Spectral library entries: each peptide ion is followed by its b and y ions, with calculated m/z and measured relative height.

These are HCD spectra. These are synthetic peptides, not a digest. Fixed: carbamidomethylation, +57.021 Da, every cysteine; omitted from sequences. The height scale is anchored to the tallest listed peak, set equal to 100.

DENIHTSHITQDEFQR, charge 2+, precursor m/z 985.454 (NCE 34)
175.119 (Intensität 83.7) = y1
245.077 (Intensität 50.8) = b2
303.178 (Intensität 14.7) = y2
359.120 (Intensität 96.6) = b3
450.246 (Intensität 36.6) = y3
472.204 (Intensität 23.5) = b4
579.289 (Intensität 70.7) = y4
609.263 (Intensität 40.8) = b5
681.326 (Intensität 14.6) = y11(2+)
694.315 (Intensität 20.8) = y5
710.310 (Intensität 28.2) = b6
749.855 (Intensität 41.4) = y12(2+)
822.374 (Intensität 14.8) = y6
923.422 (Intensität 67.4) = y7
927.940 (Intensität 16.5) = y15(2+)
934.401 (Intensität 19.4) = b8
1036.506 (Intensität 45.1) = y8
1173.565 (Intensität 61.7) = y9
1260.597 (Intensität 78.2) = y10
1361.644 (Intensität 100.0) = y11
1498.703 (Intensität 51.2) = y12

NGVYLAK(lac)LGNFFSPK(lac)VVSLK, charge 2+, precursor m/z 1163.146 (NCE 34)
136.074 (Intensität 24.6) = imm. Y
147.113 (Intensität 16.9) = y1
172.072 (Intensität 32.7) = b2
260.197 (Intensität 9.1) = y2
271.140 (Intensität 100.0) = b3
347.229 (Intensität 33.7) = y3
434.203 (Intensität 23.5) = b4
446.297 (Intensität 32.1) = y4
545.366 (Intensität 18.7) = y5
547.287 (Intensität 8.2) = b5
618.325 (Intensität 10.9) = b6
745.482 (Intensität 2.5) = y6
818.441 (Intensität 8.5) = b7
842.535 (Intensität 70.7) = y7
929.567 (Intensität 33.4) = y8
1076.635 (Intensität 19.3) = y9
1077.614 (Intensität 24.4) = y18(2+)
1223.703 (Intensität 11.8) = y10
1249.658 (Intensität 4.8) = b11
1337.746 (Intensität 9.3) = y11
1394.768 (Intensität 33.5) = y12
1507.852 (Intensität 12.6) = y13
1707.968 (Intensität 4.6) = y14
1779.005 (Intensität 3.5) = y15

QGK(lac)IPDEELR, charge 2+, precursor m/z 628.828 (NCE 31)
175.119 (Intensität 7.8) = y1
186.087 (Intensität 3.5) = b2
288.203 (Intensität 9.8) = y2
356.187 (Intensität 0.1) = b6(2+)
379.688 (Intensität 7.0) = y6(2+)
386.203 (Intensität 27.8) = b3
417.246 (Intensität 2.7) = y3
436.230 (Intensität 2.1) = y7(2+)
499.287 (Intensität 3.4) = b4
546.288 (Intensität 13.9) = y4
564.798 (Intensität 0.2) = y9(2+)
596.340 (Intensität 0.1) = b5
661.315 (Intensität 4.8) = y5
758.368 (Intensität 100.0) = y6
871.452 (Intensität 15.6) = y7
969.452 (Intensität 0.1) = b8
1071.568 (Intensität 4.1) = y8
1082.536 (Intensität 0.1) = b9
1128.589 (Intensität 4.7) = y9

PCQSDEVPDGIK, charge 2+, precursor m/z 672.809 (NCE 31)
147.113 (Intensität 49.4) = y1
258.091 (Intensität 75.7) = b2
260.197 (Intensität 1.5) = y2
317.218 (Intensität 32.7) = y3
386.149 (Intensität 21.4) = b3
432.245 (Intensität 1.4) = y4
473.181 (Intensität 6.1) = b4
529.298 (Intensität 100.0) = y5
544.267 (Intensität 0.5) = y10(2+)
588.208 (Intensität 13.4) = b5
628.366 (Intensität 19.2) = y6
717.251 (Intensität 9.0) = b6
757.409 (Intensität 13.7) = y7
816.319 (Intensität 16.5) = b7
872.436 (Intensität 29.4) = y8
913.372 (Intensität 0.4) = b8
959.468 (Intensität 31.9) = y9
1028.399 (Intensität 0.9) = b9
1085.420 (Intensität 0.9) = b10
1087.527 (Intensität 25.4) = y10
1198.505 (Intensität 1.6) = b11
1247.557 (Intensität 21.3) = y11

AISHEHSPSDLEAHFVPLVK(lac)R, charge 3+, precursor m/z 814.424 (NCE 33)
175.119 (Intensität 21.1) = y1
185.128 (Intensität 3.3) = b2
272.160 (Intensität 2.1) = b3
375.235 (Intensität 2.6) = y2
409.219 (Intensität 7.5) = b4
531.236 (Intensität 10.6) = b10(2+)
534.322 (Intensität 10.4) = y8(2+)
538.262 (Intensität 13.0) = b5
569.840 (Intensität 3.2) = y9(2+)
587.778 (Intensität 6.0) = b11(2+)
634.362 (Intensität 2.7) = y10(2+)
652.299 (Intensität 14.8) = b12(2+)
675.321 (Intensität 11.9) = b6
684.440 (Intensität 100.0) = y5
687.818 (Intensität 10.9) = b13(2+)
690.904 (Intensität 5.4) = y11(2+)
756.347 (Intensität 18.9) = b14(2+)
762.353 (Intensität 15.4) = b7
783.509 (Intensität 49.1) = y6
829.882 (Intensität 9.9) = b15(2+)
840.459 (Intensität 13.9) = y14(2+)
879.416 (Intensität 7.5) = b16(2+)
883.975 (Intensität 8.6) = y15(2+)
930.577 (Intensität 61.8) = y7
952.505 (Intensität 16.8) = y16(2+)
1017.026 (Intensität 7.1) = y17(2+)
1061.465 (Intensität 8.3) = b10
1067.636 (Intensität 21.3) = y8
1138.673 (Intensität 12.0) = y9
1174.549 (Intensität 3.6) = b11
1267.716 (Intensität 3.6) = y10
1303.591 (Intensität 15.8) = b12
1374.628 (Intensität 30.8) = b13
1679.911 (Intensität 6.4) = y14

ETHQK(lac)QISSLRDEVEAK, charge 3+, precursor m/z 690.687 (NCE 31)
147.113 (Intensität 58.7) = y1
174.100 (Intensität 0.3) = y3(2+)
218.150 (Intensität 100.0) = y2
231.098 (Intensität 10.4) = b2
347.193 (Intensität 5.2) = y3
368.156 (Intensität 18.1) = b3
412.698 (Intensität 3.4) = b6(2+)
446.261 (Intensität 12.7) = y4
480.261 (Intensität 3.2) = y8(2+)
496.215 (Intensität 8.6) = b4
523.777 (Intensität 4.2) = y9(2+)
567.293 (Intensität 8.6) = y10(2+)
612.815 (Intensität 1.0) = b10(2+)
623.836 (Intensität 4.4) = y11(2+)
687.865 (Intensität 14.9) = y12(2+)
690.865 (Intensität 76.1) = b11(2+)
696.331 (Intensität 8.9) = b5
787.923 (Intensität 15.9) = y13(2+)
812.900 (Intensität 11.6) = b13(2+)
824.390 (Intensität 7.0) = b6
846.432 (Intensität 6.7) = y7
851.952 (Intensität 33.8) = y14(2+)
862.434 (Intensität 12.7) = b14(2+)
920.482 (Intensität 13.0) = y15(2+)
926.955 (Intensität 25.8) = b15(2+)
937.474 (Intensität 0.6) = b7
959.516 (Intensität 1.6) = y8
962.474 (Intensität 6.3) = b16(2+)
971.005 (Intensität 1.4) = y16(2+)
1024.506 (Intensität 1.5) = b8
1046.548 (Intensität 3.0) = y9
1133.580 (Intensität 6.8) = y10
1246.664 (Intensität 1.4) = y11

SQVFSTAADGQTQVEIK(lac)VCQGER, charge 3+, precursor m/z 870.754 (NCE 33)
175.119 (Intensität 36.7) = y1
216.098 (Intensität 100.0) = b2
304.162 (Intensität 5.8) = y2
315.166 (Intensität 43.7) = b3
361.183 (Intensität 16.1) = y3
462.235 (Intensität 7.1) = b4
489.242 (Intensität 20.3) = y4
549.267 (Intensität 3.7) = b5
792.389 (Intensität 4.3) = b8
1092.496 (Intensität 4.8) = b11

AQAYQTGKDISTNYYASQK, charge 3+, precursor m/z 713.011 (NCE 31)
136.074 (Intensität 81.9) = imm. Y
147.113 (Intensität 100.0) = y1
200.103 (Intensität 59.5) = b2
271.140 (Intensität 27.4) = b3
275.171 (Intensität 4.4) = y2
362.203 (Intensität 14.7) = y3
380.187 (Intensität 6.0) = y6(2+)
433.241 (Intensität 18.0) = y4
434.203 (Intensität 4.0) = b4
562.262 (Intensität 5.6) = b5
582.288 (Intensität 1.5) = b11(2+)
596.304 (Intensität 14.6) = y5
720.331 (Intensität 2.2) = b7
737.862 (Intensität 6.0) = y13(2+)
759.367 (Intensität 5.9) = y6
771.365 (Intensität 2.0) = b14(2+)
788.386 (Intensität 6.1) = y14(2+)
852.897 (Intensität 8.5) = b15(2+)
873.410 (Intensität 13.2) = y7
933.947 (Intensität 4.1) = y16(2+)
963.453 (Intensität 9.8) = b9
969.466 (Intensität 13.9) = y17(2+)
974.458 (Intensität 9.0) = y8
1061.490 (Intensität 18.8) = y9
1163.569 (Intensität 2.4) = b11
1174.574 (Intensität 2.3) = y10
1289.601 (Intensität 3.7) = y11
1474.717 (Intensität 5.3) = y13

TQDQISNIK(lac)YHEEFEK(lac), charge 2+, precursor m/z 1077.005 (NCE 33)
110.071 (Intensität 11.2) = imm. H
230.114 (Intensität 100.0) = b2
345.140 (Intensität 61.1) = b3
473.199 (Intensität 61.9) = b4
586.283 (Intensität 29.5) = b5
753.330 (Intensität 42.9) = y5
890.389 (Intensität 73.6) = y6
1053.452 (Intensität 62.0) = y7
1253.568 (Intensität 58.1) = y8
1480.695 (Intensität 24.8) = y10
1567.728 (Intensität 56.0) = y11

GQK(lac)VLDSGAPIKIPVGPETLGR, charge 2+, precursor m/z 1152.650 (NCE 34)
175.119 (Intensität 9.9) = y1
186.087 (Intensität 2.6) = b2
232.140 (Intensität 4.0) = y2
345.224 (Intensität 4.3) = y3
386.203 (Intensität 53.2) = b3
446.272 (Intensität 6.0) = y4
485.272 (Intensität 9.5) = b4
598.356 (Intensität 2.3) = b5
672.367 (Intensität 4.0) = y6
688.917 (Intensität 1.6) = y13(2+)
729.389 (Intensität 12.4) = y7
796.462 (Intensität 6.1) = y16(2+)
828.457 (Intensität 3.1) = y8
853.975 (Intensität 1.6) = y17(2+)
857.436 (Intensität 1.9) = b8
910.517 (Intensität 1.9) = y18(2+)
925.510 (Intensität 100.0) = y9
928.473 (Intensität 5.3) = b9
960.052 (Intensität 1.7) = y19(2+)
1038.594 (Intensität 20.8) = y10
1060.110 (Intensität 2.7) = y20(2+)
1166.689 (Intensität 10.5) = y11
1279.773 (Intensität 2.6) = y12
1376.826 (Intensität 48.5) = y13
1379.789 (Intensität 11.2) = b13
1447.863 (Intensität 4.8) = y14
1504.885 (Intensität 8.7) = y15
1591.917 (Intensität 13.9) = y16
1706.944 (Intensität 9.7) = y17
1820.028 (Intensität 9.5) = y18

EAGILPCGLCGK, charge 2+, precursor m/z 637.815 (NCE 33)
147.113 (Intensität 100.0) = y1
201.087 (Intensität 20.0) = b2
204.134 (Intensität 37.0) = y2
258.108 (Intensität 60.4) = b3
371.193 (Intensität 89.2) = b4
477.249 (Intensität 13.6) = y4
484.277 (Intensität 38.5) = b5
581.329 (Intensität 11.2) = b6